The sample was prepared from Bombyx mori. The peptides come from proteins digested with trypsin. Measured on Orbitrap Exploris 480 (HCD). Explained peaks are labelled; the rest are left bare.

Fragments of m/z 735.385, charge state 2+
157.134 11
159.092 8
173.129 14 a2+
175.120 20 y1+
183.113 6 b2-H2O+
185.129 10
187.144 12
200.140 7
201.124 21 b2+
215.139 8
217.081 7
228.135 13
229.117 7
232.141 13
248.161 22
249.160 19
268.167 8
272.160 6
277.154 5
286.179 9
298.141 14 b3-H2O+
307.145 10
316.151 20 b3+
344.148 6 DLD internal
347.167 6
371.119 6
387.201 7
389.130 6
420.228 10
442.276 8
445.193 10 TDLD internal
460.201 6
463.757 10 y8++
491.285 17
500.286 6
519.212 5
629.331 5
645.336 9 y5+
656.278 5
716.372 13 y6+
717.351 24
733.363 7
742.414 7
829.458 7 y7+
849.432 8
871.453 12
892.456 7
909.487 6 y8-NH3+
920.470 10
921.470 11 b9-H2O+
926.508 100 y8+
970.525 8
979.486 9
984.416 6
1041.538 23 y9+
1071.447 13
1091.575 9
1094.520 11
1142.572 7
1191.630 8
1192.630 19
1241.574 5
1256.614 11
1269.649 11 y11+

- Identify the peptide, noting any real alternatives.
  VTDLDPLANEVQR
Conf.: 0.99

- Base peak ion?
  The peak at m/z 926.508 is the ion y8+, which here means the last 8 residues (PLANEVQR), charge 1+.

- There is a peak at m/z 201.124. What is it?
  Assignment for m/z 201.124: b2+, i.e. the first 2 residues (VT), charge 1+.

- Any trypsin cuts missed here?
  It has none.

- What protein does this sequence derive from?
  Lasp (G8GE18), residues 370 to 382; it is shared, with other genes numbering 1.